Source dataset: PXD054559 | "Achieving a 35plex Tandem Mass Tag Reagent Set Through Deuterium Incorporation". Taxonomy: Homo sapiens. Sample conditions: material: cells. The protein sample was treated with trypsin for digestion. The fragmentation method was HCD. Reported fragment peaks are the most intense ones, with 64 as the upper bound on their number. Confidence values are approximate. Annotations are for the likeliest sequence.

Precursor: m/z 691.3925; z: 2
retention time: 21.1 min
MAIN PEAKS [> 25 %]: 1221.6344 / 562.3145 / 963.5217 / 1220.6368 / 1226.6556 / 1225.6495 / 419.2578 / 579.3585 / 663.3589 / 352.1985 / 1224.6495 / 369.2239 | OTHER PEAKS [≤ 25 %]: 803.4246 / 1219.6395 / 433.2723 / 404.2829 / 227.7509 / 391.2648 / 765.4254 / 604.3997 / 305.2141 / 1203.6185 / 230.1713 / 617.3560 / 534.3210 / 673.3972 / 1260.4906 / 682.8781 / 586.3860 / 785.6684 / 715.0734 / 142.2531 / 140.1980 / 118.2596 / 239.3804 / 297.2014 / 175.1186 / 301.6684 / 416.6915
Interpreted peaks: y1 (175.12) | y3 (369.22) | y5 (579.36) | y7 (765.43) | y9 (963.52) | b1 (419.26) | b3 (617.36) | b5 (803.42) | y3-NH3 (352.20) | a1 (391.26) | prec-NH3(2+) (682.88) | whole tag (305.21)
Top hit: (tmtpro)-NPTGEPIPPR
Confidence in the match: 98%
Modifications: a TMTpro tag on the N-terminus; Molecular formula: C55[13C]7H101N15[15N]2O18; Monoisotopic mass: 1380.7686 Da; Intensity explained: 33%; Backbone bonds with an ion: 5 of 9; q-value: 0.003; Organism: Homo sapiens; Precursor neutral mass: 1380.770 Da